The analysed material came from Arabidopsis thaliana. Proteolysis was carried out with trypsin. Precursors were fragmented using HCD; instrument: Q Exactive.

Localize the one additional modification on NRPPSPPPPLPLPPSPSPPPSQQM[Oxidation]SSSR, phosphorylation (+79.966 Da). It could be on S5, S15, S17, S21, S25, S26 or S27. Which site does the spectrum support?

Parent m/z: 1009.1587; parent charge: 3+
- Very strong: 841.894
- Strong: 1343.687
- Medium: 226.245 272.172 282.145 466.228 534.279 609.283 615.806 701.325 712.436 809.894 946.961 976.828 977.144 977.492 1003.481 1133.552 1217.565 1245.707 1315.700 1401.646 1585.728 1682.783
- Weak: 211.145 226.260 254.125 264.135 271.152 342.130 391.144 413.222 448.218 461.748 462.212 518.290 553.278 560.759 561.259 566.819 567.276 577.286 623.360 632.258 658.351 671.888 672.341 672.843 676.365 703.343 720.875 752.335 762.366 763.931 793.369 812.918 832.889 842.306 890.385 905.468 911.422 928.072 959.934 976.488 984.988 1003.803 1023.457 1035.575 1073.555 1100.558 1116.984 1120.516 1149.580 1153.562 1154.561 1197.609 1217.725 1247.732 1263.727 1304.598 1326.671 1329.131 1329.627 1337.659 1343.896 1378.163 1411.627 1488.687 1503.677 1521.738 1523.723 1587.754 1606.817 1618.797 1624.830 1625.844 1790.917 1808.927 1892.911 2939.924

The ions y16^2 at 841.894, b10 at 1133.552 and b12 at 1343.687 fit S5 and not S15. Ion evidence (y16^2 at 841.894, b10 at 1133.552 and b12 at 1343.687) fits S5, not S17. A fit to y11^2 at 609.283, y16^2 at 841.894 and b12 at 1343.687 is obtained with S5 and not with S21. Localized to S5: NRPPS[Phospho]PPPPLPLPPSPSPPPSQQM[Oxidation]SSSR.

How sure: very high
Interpreted peaks: 1023.46 -> y9, 1120.52 -> y10 +P, 560.76 -> y10^2, 1217.57 -> y11 +P, 609.28 -> y11^2, 1304.60 -> y12 +S, 1401.65 -> y13 +P, 701.33 -> y13^2, 1488.69 -> y14 +S, 1585.73 -> y15 +P, 793.37 -> y15^2, 1682.78 -> y16 +P, 841.89 -> y16^2, 1892.91 -> y18 +PL, 946.96 -> y18^2, 1100.56 -> y21^2 +PPL, 1197.61 -> y23^2 +PP, 1329.63 -> y25^2 +PS[Phospho], 1378.16 -> y26^2 +P, 271.15 -> b2 +NR, 632.26 -> b5 +PPS[Phospho], 462.21 -> b8^2 +PPP, 1133.55 -> b10 +PL, 567.28 -> b10^2, 615.81 -> b11^2 +P, 1343.69 -> b12 +L, 672.34 -> b12^2, 720.88 -> b13^2 +P, 1624.83 -> b15 +PS, 812.92 -> b15^2, 1808.93 -> b17 +PS, 1153.56 -> y11-64, 577.29 -> y11-64^2, 1521.74 -> y15-64, 809.89 -> y16-64^2, 832.89 -> y16-18^2, 254.13 -> b2-17, 534.28 -> b5-98, 413.22 -> b8-98^2, 461.75 -> b9-98^2, 1035.58 -> b10-98, 518.29 -> b10-98^2, 566.82 -> b11-98^2, 1245.71 -> b12-98, 1326.67 -> b12-17, 623.36 -> b12-98^2, 671.89 -> b13-98^2, 1606.82 -> b15-18, 763.93 -> b15-98^2, 1790.92 -> b17-18, 1149.58 -> b22-17^2, 1315.70 -> a12, 1003.48 -> precursor-17^3, 211.15 -> int PL, 264.14 -> int PPS-18, 282.15 -> int PPS, 466.23 -> int PPSPS, 561.26 -> y10^2 iso1, 672.84 -> b12^2 iso1, 1625.84 -> b15 iso1